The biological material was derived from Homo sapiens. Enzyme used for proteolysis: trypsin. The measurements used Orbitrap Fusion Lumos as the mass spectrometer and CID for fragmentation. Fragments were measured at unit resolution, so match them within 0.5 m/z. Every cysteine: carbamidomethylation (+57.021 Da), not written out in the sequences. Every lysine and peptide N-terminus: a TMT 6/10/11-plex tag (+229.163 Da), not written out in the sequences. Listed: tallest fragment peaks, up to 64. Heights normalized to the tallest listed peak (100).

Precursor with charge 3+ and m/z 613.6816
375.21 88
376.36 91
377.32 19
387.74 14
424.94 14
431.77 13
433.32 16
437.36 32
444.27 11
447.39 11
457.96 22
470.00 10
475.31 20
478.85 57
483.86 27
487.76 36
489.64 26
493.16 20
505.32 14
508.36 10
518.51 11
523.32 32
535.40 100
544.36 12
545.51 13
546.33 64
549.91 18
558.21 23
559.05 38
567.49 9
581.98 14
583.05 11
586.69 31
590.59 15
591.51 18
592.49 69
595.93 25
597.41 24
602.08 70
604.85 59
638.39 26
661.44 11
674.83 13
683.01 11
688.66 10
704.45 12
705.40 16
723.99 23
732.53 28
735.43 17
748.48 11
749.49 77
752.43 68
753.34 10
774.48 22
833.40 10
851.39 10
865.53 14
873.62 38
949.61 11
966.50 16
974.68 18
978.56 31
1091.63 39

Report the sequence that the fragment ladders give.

Neutral precursor mass: 1838.023 Da, from m/z 613.6816 at charge 3+.

y series, C-terminal residue first, counted from water plus a proton (19.018):
y1 376.36: +357.34 = K(+229.16)
y2 523.32: +146.96 = possibly F, or M(+15.99)
y3 638.39: +115.07 = D
y4 752.43: +114.04 = N
y5 865.53: +113.10 = L/I
y6 966.50: +100.97 = T
MH+ - last y ion: 872.53 = a gap, not read here

b-ion ladder, read starting at the N-terminus, from a single proton (1.007):
b(n) 505.32: +504.31 = perhaps C(+57.02) + D, or F + Q, or M(+15.99) + Q, after taking off the terminal +229.16 (order unknown)
b(n) 661.44: +156.12 = perhaps R, or G + V (order unknown)
b(n) 774.48: +113.04 = L/I
b(n) 873.62: +99.14 = V
b(n) 974.68: +101.06 = T

Sequence with mass gaps: (504.31 Da)(156.12 Da)LVTLND(146.96 Da)K. Each L may be isoleucine.

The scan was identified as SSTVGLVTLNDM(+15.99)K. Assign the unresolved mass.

Gap 504.31 -> (+229.16)-SST (504.275)
Gap 156.12 -> VG (156.090)
Gap 146.96 -> M(+15.99) (147.035)
Its calculated mass is 1838.022 Da, and the precursor gives 1838.023.

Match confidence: 99%
Annotation: 535.40 (b9-H2O++), 376.36 (y1), 592.49 (b10-H2O++), 752.43 (y4), 478.85 (b8-H2O++), 873.62 (b7), 487.76 (b8++), 523.32 (y2), 437.36 (b7++), 732.53 (b12++), 483.86 (y6++), 638.39 (y3), 774.48 (b6), 377.32 (y1 iso1), 974.68 (b8), 735.43 (y4-NH3), 433.32 (y5++), 966.50 (y6), 387.74 (b6++), 865.53 (y5), 505.32 (b3), 544.36 (b9++), 661.44 (b5), 753.34 (y4 iso1)